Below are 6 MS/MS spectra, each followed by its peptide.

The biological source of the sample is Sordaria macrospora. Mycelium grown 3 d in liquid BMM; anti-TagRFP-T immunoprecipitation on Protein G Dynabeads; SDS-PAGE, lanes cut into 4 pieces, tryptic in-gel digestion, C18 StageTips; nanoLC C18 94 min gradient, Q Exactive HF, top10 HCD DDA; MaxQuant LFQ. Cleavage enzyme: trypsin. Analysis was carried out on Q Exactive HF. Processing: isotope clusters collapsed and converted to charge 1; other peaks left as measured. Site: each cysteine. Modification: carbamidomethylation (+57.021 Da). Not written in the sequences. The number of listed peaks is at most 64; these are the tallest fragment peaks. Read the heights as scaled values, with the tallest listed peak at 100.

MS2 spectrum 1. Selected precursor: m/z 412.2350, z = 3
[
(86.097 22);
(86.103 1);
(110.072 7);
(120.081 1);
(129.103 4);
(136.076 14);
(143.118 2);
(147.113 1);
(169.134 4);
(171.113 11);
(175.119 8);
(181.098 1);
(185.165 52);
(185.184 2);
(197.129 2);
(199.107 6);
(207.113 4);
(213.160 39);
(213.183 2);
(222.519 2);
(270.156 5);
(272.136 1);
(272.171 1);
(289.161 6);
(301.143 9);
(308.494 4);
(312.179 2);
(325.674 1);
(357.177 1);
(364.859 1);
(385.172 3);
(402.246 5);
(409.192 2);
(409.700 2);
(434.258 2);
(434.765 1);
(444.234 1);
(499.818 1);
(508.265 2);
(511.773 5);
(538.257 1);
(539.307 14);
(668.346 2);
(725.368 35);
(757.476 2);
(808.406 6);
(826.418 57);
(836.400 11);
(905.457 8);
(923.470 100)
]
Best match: VLVPTGEHINR [near certain, 99%]
Calculated mass: 1233.6830 Da | Precursor error: +0.2 ppm | Order taken from the database: V1-L2
Assigned peaks: y1 (175.119); y2 (289.161); y3 (402.246); y4 (539.307); y4++ (270.156); y5 (668.346); y6 (725.368); y7 (826.418); y8 (923.470); y8+++ (308.494); y9++ (511.773); b2 (213.160); y2-NH3 (272.136); y5-H2O++ (325.674); y7-H2O (808.406); y8-H2O (905.457); a2 (185.165); int(VP-CO) (169.134); int(PT-CO) (171.113); int(PT-H2O) (181.098); int(VP) (197.129); int(PT) (199.107); int(PTGE) (385.172); L/I immonium (86.097); H immonium (110.072)

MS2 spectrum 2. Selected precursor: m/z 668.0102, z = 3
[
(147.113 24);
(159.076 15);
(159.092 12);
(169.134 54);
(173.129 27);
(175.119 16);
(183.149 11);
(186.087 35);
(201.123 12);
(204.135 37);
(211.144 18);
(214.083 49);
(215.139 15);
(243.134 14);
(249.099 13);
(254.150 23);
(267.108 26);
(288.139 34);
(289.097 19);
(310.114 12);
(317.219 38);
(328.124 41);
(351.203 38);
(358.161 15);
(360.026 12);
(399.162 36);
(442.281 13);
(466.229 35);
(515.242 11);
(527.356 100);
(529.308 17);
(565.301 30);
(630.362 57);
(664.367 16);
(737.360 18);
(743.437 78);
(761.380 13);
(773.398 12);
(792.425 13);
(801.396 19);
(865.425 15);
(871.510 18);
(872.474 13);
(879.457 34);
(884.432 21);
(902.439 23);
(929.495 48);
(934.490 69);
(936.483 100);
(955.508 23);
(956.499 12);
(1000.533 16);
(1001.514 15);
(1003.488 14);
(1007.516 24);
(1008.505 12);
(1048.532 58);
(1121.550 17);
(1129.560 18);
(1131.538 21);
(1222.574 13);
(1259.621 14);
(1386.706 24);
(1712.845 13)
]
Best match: ESGDRPLFTQQLTSPVAR [very likely, 90%]
Calculated mass: 2001.0280 Da | Precursor error: -9.6 ppm | Order taken from the database: E1-F8, P15-A17
Assigned peaks: y1 (175.119); y4 (442.281); y5 (529.308); y6 (630.362); y7 (743.437); y8 (871.510); b8 (902.439); b9 (1003.488); b10 (1131.538); b11 (1259.621); b13++ (737.360); b8-H2O (884.432)

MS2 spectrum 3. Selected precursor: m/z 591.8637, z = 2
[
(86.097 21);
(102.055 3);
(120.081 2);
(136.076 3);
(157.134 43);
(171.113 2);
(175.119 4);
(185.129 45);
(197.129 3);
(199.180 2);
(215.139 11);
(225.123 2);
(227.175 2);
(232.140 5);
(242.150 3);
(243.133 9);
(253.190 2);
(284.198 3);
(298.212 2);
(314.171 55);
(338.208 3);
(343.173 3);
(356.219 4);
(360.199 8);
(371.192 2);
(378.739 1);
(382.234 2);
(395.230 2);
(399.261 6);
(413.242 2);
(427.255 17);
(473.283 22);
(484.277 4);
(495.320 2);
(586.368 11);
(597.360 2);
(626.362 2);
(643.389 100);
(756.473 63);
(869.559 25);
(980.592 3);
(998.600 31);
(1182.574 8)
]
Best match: AIEILGIIQGR [near certain, 99%]
Calculated mass: 1181.7132 Da | Precursor error: -0.3 ppm | Order taken from the database: A1-I2
Assigned peaks: y1 (175.119); y2 (232.140); y3 (360.199); y4 (473.283); y5 (586.368); y6 (643.389); y7 (756.473); y7++ (378.739); y8 (869.559); y9 (998.600); b2 (185.129); b3 (314.171); b4 (427.255); b6 (597.360); y3-NH3 (343.173); y6-NH3 (626.362); y9-H2O (980.592); a2 (157.134); a4 (399.261); int(LG) (171.113); int(IL-CO) (199.180); int(IE-CO) (215.139); int(IE-H2O) (225.123); int(IL) (227.175); int(IQ) (242.150); int(IE) (243.133); int(ILG) (284.198); int(IEI-H2O) (338.208); int(IEI) (356.219); int(EILG) (413.242); L/I immonium (86.097); E immonium (102.055)

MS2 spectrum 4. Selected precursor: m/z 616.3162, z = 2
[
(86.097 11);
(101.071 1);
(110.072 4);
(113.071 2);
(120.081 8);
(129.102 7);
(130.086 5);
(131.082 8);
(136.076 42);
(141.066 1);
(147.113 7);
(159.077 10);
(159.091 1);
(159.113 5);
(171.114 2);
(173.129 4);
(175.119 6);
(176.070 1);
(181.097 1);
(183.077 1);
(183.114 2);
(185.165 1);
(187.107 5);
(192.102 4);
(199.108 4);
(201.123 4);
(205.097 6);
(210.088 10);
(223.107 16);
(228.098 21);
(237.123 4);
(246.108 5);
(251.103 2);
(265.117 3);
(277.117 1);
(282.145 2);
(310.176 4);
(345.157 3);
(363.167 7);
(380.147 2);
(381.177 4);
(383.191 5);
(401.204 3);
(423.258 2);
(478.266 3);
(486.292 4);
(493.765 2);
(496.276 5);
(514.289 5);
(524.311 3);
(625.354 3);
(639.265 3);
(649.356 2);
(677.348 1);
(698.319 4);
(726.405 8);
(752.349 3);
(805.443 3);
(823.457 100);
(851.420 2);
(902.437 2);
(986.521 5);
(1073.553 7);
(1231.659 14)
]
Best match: ASSYPTTTLYK [near certain, 99%]
Calculated mass: 1230.6132 Da | Precursor error: +3.8 ppm | Order taken from the database: A1-S2
Assigned peaks: y1 (147.113); y2 (310.176); y3 (423.258); y4 (524.311); y5 (625.354); y6 (726.405); y7 (823.457); y8 (986.521); y8++ (493.765); y9 (1073.553); b2 (159.077); b3 (246.108); y1-H2O (129.102); y1-NH3 (130.086); y7-H2O (805.443); b2-H2O (141.066); b3-H2O (228.098); a2 (131.082); int(PT-CO) (171.114); int(PT-H2O) (181.097); int(PT) (199.108); int(SY-CO) (223.107); int(SY) (251.103); int(PTTT) (401.204); int(PTTTL) (514.289); int(PTTTLY) (677.348); L/I immonium (86.097); Y immonium (136.076)

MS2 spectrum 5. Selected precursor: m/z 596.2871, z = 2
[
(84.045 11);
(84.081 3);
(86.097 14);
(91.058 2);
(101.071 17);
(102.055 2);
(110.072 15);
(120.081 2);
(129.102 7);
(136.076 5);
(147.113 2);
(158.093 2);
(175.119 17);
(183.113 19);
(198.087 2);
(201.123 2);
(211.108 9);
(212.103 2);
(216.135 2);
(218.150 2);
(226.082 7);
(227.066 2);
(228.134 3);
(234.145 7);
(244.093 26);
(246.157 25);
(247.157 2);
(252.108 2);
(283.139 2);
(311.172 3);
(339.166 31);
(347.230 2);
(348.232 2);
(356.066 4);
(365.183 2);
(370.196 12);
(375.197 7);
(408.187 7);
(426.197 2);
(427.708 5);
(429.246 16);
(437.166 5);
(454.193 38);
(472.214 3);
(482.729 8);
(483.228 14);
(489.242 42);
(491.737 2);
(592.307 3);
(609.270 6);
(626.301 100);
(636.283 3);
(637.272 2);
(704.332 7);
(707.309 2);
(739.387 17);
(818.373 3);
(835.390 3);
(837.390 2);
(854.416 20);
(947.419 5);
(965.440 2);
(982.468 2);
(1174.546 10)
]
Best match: ENLDQYPNAK [near certain, 99%]
Calculated mass: 1190.5568 Da | Precursor error: +2.4 ppm | Order taken from the database: E1-N2, D4-Q5, P7-N8
Assigned peaks: y1 (147.113); y2 (218.150); y4 (429.246); y5 (592.307); y7 (835.390); b2 (244.093); y1-H2O (129.102); y2-NH3 (201.123); y7-NH3 (818.373); b2-H2O (226.082); b2-NH3 (227.066); b3-H2O (339.166); b4-H2O (454.193); a1 (102.055); int(PNA) (283.139); E-H2O immonium (84.045); K-NH3 immonium (84.081); L/I immonium (86.097); Q immonium (101.071); Y immonium (136.076)

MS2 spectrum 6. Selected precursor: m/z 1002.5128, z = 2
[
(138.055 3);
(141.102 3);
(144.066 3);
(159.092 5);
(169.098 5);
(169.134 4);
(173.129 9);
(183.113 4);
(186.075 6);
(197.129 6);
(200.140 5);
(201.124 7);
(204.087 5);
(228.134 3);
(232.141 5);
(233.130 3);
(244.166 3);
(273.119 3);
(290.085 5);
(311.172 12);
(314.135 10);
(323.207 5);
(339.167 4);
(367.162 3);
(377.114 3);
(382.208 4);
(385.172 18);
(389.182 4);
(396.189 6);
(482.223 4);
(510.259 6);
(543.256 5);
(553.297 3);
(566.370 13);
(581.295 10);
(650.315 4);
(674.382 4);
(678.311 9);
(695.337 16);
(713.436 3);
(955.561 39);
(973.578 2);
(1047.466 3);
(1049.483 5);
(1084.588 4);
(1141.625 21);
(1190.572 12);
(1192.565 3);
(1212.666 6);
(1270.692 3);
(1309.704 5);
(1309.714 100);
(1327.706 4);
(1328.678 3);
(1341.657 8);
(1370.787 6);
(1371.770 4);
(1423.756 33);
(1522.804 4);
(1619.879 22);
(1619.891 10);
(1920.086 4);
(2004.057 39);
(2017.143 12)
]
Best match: APTDPVNPAGEPALSLLEGR [very likely, 90%]
Calculated mass: 2003.0324 Da | Precursor error: -10.6 ppm | Order taken from the database: A1-P2, T3-D4, G10-E11, P12-L14, S15-E18, G19-R20
Assigned peaks: y2 (232.141); y6 (674.382); y9 (955.561); y11 (1141.625); y12 (1212.666); y13 (1309.714); y14 (1423.756); y16 (1619.879); b2 (169.098); b4 (385.172); b5 (482.223); b6 (581.295); b7 (695.337); b11 (1049.483); b4-H2O (367.162); b7-NH3 (678.311); a2 (141.102); a6 (553.297); int(PV-CO) (169.134); int(LS-CO) (173.129); int(LS-H2O) (183.113); int(PV) (197.129); int(LS) (201.124); int(PVN) (311.172); int(PTD) (314.135); int(VNPA) (382.208); int(PTDPV) (510.259)